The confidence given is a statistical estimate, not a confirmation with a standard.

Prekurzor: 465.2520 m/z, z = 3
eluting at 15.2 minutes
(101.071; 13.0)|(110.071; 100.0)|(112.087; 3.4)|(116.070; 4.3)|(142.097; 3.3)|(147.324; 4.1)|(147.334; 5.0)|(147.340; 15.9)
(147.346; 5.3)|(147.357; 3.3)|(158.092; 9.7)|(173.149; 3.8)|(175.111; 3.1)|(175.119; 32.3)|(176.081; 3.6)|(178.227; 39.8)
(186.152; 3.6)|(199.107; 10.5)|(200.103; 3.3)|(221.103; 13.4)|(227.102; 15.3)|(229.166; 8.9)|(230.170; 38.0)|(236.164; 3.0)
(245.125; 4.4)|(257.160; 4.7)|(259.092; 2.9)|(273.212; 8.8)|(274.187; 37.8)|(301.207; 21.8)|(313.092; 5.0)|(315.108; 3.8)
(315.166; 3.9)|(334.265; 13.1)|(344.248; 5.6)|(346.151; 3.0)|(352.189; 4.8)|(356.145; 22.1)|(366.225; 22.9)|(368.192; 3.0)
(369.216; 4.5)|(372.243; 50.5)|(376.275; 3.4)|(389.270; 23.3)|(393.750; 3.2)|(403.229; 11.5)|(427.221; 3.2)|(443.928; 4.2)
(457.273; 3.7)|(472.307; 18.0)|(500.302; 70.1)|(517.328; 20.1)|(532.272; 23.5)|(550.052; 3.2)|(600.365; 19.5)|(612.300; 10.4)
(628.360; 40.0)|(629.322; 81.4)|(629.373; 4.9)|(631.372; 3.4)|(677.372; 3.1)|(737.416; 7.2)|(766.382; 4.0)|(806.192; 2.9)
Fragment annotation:
y1 +R 175.119
y2 +V 274.187
y3 +E 403.229
y4 +E 532.272
y5 +P 629.322
y5++ 315.166
y6 +H 766.382
b1 +[+229.1629]-A 301.207
b2 +A 372.243
b3 +Q 500.302
b4 +Q 628.360
y1-NH3 158.092
y2-NH3 257.160
y5-NH3 612.300
a1 273.212
a2 344.248
a3 472.307
a4 600.365
int PE-CO 199.107
int AQ 200.103
int PE 227.102
int EE 259.092
int PEE 356.145
Q immonium 101.071
H immonium 110.071
R-NH3 immonium 112.087
whole tag 230.170
Peptide: [+229.1629]-AAQQHPEEVR
Est. probability: 99%
Formula: C56[13C]4H97N18[15N]O19; Error: +2.1 ppm; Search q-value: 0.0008; Observed mass: 1392.734 Da; Stretches of unproven order: none

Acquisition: This one is from Rattus norvegicus. Cleaved with trypsin. Setup: Q Exactive, HCD.